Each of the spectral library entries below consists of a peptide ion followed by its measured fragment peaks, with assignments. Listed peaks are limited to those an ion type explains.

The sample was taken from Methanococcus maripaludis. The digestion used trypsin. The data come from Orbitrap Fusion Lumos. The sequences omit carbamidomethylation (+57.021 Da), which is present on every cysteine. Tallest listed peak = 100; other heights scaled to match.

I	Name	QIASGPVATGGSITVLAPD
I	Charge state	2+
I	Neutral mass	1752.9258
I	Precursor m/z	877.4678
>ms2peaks
141.102 [3] AP-CO internal
169.096 [2] AP internal
169.133 [2] PV-CO internal
173.128 [4] SI-CO internal
197.127 [3] PV internal
201.123 [3] SI internal
213.159 [2] VL internal
214.154 [6] a2
230.113 [3] ATG internal
231.097 [100] y2
242.149 [4] b2
268.165 [1] PVA internal
295.177 [2] b3-H2O
296.159 [2] b3-NH3
302.134 [11] y3
313.185 [4] b3
314.206 [2] ITV internal
341.181 [2] SGPV internal
426.232 [1] PVATG internal
439.228 [2] b5-H2O
483.256 [1] PVATGG internal
635.341 [2] b7-H2O
636.338 [4] b7-NH3
653.360 [3] b7
706.388 [4] b8-H2O
707.372 [3] b8-NH3
724.395 [6] b8
807.428 [2] b9-H2O
808.417 [1] b9-NH3
825.445 [4] b9
882.470 [1] b10
939.489 [2] b11
1008.505 [5] b12-H2O
1026.515 [5] b12
1139.604 [3] b13
1222.641 [9] b14-H2O
1321.711 [3] b15-H2O
1339.716 [2] b15
1434.776 [2] b16-H2O
1505.833 [4] b17-H2O
1506.812 [2] b17-NH3
1523.841 [5] b17
//
Match probability: 0.99

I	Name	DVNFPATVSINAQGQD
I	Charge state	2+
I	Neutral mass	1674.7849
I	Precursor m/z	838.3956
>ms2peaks
101.070 [4] Q immonium
120.080 [9] F immonium
141.101 [4] PA-CO internal
158.091 [8] NA-CO internal
169.096 [7] PA internal
173.127 [8] TV-CO internal
186.086 [39] NA internal
187.106 [68] a2
200.102 [6] AQ internal
200.138 [4] IN-CO internal
201.122 [6] TV internal
214.117 [5] VN internal
215.101 [39] b2
228.132 [9] IN internal
234.122 [22] NF-CO internal
244.091 [17] y2-H2O
245.075 [19] y2-NH3
252.133 [24] PAT-H2O internal
262.100 [4] y2
262.118 [4] NF internal
270.144 [16] PAT internal
301.110 [5] y3-H2O
302.096 [12] y3-NH3
311.135 [5] b3-H2O
314.144 [23] NAQ internal
315.164 [13] SIN internal
319.124 [15] y3
329.144 [100] b3
369.213 [8] PATV internal
371.166 [7] NAQG internal
385.179 [5] AQGQ internal
386.200 [11] SINA internal
429.169 [12] y4-H2O
430.153 [6] y4-NH3
447.182 [19] y4
448.216 [14] a4
456.241 [7] PATVS internal
476.211 [29] b4
518.219 [8] y5
615.234 [6] y6-NH3
632.262 [15] y6
727.342 [6] b7-H2O
745.348 [10] b7
815.356 [7] y8-NH3
826.405 [9] b8-H2O
832.373 [14] y8
844.414 [10] b8
913.430 [4] b9-H2O
1183.563 [7] y12-NH3
1200.574 [17] y12
//
Match probability: 0.98